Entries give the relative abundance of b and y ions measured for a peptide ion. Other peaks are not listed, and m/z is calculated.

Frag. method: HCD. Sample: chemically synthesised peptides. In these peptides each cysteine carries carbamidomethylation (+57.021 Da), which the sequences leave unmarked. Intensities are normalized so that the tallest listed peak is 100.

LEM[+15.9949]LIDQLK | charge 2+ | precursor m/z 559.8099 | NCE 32
```
729.451:100% "y6"
503.282:89% "y4"
616.366:87% "y5"
876.486:81% "y7"
243.134:62% "b2"
390.169:51% "b3"
1005.529:23% "y8"
260.197:21% "y2"
147.113:20% "y1"
388.255:20% "y3"
438.747:16% "y7 2+"
365.229:2% "y6 2+"
731.364:2% "b6"
```

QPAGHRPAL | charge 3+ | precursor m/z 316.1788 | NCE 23
```
361.209:100% "y7 2+"
325.690:61% "y6 2+"
456.293:44% "y4"
409.735:41% "y8 2+"
297.180:35% "y5 2+"
300.192:29% "y3"
132.102:23% "y1"
408.217:22% "b8 2+"
721.410:16% "y7"
650.373:15% "y6"
593.352:11% "y5"
203.139:5% "y2"
```

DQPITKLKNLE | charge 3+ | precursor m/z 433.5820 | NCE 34
```
528.327:100% "y9 2+"
244.093:68% "b2"
845.509:59% "y7"
148.060:51% "y1"
503.282:28% "y4"
616.366:26% "y5"
261.145:21% "y2"
479.800:18% "y8 2+"
423.258:16% "y7 2+"
744.461:16% "y6"
958.593:10% "y8"
372.734:7% "y6 2+"
375.187:6% "y3"
341.146:1% "b3"
462.779:1% "b8 2+"
```